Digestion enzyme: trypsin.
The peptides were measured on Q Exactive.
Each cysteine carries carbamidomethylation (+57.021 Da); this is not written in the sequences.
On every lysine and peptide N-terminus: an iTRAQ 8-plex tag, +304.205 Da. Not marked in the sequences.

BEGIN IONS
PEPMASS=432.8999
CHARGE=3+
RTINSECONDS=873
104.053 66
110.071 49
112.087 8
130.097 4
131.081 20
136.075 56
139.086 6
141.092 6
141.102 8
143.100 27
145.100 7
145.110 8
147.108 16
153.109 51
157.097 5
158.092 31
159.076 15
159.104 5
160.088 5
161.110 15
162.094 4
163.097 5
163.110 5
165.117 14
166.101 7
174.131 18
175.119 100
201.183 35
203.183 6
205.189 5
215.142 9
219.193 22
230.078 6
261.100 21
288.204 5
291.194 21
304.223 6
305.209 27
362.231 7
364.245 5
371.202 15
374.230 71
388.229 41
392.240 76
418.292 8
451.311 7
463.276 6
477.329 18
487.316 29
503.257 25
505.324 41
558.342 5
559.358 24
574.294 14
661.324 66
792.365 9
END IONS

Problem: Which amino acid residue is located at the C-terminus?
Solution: Arginine (R).

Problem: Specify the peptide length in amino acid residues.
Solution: Its length is 9 residues.

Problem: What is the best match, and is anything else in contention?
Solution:
  SLMSADNVR - 99%

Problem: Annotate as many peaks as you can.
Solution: y1 175.119, y3 388.229, y4 503.257, y5 574.294, y6 661.324, y7 792.365, b1 392.240, b2 505.324, y1-NH3 158.092, y3-NH3 371.202, b2-H2O 487.316, a1 364.245, a2 477.329, int(SA-CO) 131.081, int(SA) 159.076, int(DN) 230.078, imm(M) 104.053, imm(R-NH3) 112.087, intact tag 305.209

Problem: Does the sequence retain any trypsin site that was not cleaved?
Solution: Zero.